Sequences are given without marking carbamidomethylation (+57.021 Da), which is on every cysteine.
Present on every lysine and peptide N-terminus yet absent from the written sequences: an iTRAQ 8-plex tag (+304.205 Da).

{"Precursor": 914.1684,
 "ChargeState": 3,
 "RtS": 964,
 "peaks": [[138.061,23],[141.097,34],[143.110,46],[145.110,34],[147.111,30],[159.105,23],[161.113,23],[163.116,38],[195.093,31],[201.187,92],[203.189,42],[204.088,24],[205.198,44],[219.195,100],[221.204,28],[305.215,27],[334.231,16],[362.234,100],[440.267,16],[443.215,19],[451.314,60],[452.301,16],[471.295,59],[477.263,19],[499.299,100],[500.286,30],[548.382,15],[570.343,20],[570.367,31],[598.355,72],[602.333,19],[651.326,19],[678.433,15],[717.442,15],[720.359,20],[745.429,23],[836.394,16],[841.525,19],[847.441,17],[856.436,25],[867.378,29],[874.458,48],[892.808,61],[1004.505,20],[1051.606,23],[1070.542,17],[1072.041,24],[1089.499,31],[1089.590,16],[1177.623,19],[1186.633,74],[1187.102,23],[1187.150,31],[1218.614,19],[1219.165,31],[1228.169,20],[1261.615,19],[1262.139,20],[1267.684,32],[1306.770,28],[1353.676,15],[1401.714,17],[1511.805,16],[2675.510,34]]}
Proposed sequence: GHVFEEM[Oxidation]QRPGTPLYNIK
Match confidence: confident
Close rivals: none close
Molecular formula: C109[13C]14H194N32[15N]2O34S | Calculated mass: 2739.4628 Da | Mass error: +7.5 ppm | Share of listed intensity explained: 28% | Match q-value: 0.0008 | Precursor neutral mass: 2739.483 Da
Peak assignments:
m/z 362.234: b1
m/z 451.314: y1
m/z 471.295: a2
m/z 499.299: b2
m/z 570.367: a3
m/z 598.355: b3
m/z 678.433: y3
m/z 745.429: b4
m/z 841.525: y4
m/z 874.458: b5
m/z 1072.041: y15^2
m/z 1306.770: y9

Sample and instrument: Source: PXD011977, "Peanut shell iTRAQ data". The sample analysed here came from Arachis hypogaea. The sample: run type: fraction series; material: shell; extract: high-pH reversed-phase peptide fraction; itraq channels: mixed treatment conditions. For digestion, trypsin was used. For these measurements the instrument was TripleTOF 5600.